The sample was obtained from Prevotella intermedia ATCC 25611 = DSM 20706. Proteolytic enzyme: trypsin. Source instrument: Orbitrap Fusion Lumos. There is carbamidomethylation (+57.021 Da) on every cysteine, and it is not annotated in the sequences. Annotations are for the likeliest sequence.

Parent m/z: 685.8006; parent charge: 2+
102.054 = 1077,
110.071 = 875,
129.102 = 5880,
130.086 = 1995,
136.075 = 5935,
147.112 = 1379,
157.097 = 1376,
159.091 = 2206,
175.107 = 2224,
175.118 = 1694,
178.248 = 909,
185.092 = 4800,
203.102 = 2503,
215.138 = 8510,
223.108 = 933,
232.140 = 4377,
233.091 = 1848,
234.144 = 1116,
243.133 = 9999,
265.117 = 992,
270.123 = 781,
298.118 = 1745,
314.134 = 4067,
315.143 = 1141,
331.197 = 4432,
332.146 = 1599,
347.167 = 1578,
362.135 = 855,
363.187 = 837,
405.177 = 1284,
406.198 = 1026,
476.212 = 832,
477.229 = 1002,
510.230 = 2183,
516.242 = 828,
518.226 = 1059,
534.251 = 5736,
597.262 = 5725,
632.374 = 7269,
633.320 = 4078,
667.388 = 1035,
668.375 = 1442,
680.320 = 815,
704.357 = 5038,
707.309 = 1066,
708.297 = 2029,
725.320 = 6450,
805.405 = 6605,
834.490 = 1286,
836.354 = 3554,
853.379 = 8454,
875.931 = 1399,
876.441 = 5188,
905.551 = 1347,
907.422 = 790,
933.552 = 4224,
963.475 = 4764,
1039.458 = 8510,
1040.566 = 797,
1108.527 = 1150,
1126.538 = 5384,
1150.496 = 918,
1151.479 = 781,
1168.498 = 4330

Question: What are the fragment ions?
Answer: imm. E at 102.054; imm. Y at 136.075; imm. W at 159.091; a2 at 175.107; y1 at 175.118; b2-H2O at 185.092; b2 at 203.102; y2 at 232.140; b3-H2O at 314.134; internal-WQ at 315.143; b3 at 332.146; y3 at 347.167; y4 at 510.230; b4 at 518.226; y5 at 597.262; y6-H2O at 707.309; y6-NH3 at 708.297; y6 at 725.320; y7-NH3 at 836.354; y7 at 853.379; y8 at 1039.458; y9-H2O at 1150.496; y9-NH3 at 1151.479; y9 at 1168.498

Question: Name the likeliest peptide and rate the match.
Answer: TTEWQQSYDGR (confidence 99%)

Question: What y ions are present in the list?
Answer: y1, y2, y3, y4, y5, y6, y7, y8 and y9.

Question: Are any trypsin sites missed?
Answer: No site was missed.